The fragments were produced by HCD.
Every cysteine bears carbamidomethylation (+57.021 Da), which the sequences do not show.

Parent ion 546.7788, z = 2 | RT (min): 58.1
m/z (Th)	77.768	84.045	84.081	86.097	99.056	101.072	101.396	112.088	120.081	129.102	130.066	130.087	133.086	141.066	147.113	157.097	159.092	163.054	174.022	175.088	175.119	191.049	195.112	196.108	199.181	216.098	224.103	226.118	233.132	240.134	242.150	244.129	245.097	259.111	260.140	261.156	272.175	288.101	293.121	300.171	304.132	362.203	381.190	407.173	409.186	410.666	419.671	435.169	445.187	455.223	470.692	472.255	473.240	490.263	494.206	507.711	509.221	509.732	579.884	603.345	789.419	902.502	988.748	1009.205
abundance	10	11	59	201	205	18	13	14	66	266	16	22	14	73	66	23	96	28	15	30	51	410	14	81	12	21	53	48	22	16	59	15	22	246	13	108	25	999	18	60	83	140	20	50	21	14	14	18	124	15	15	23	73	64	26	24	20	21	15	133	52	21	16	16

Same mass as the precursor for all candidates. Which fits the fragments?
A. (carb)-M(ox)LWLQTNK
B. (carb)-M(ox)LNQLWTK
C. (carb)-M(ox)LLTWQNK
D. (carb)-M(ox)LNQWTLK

The answer is A. Count of matched b and y ions: 9 for A, 5 for B, 6 for C and 5 for D.

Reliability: very high
Peak annotations:
| m/z | ion |
|---|---|
| 191.05 | b_1 |
| 129.10 | y_1-H2O |
| 86.10 | immonium L/I |
| 362.20 | y_3 |
| 603.35 | y_5 |
| 261.16 | y_2 |
| 159.09 | immonium W |
| 304.13 | b_2 |
| 473.24 | y_4-NH3 |
| 147.11 | y_1 |
| 490.26 | y_4 |
| 84.08 | immonium K-NH3 |
| 789.42 | y_6 |
| 163.05 | a_1 |
| 472.26 | y_4-H2O |
| 130.09 | y_1-NH3 |
| 902.50 | y_7 |
| 101.07 | immonium Q |
| 240.13 | b_2-CH4SO |
| 244.13 | y_2-NH3 |
| 84.05 | immonium Q-NH3 |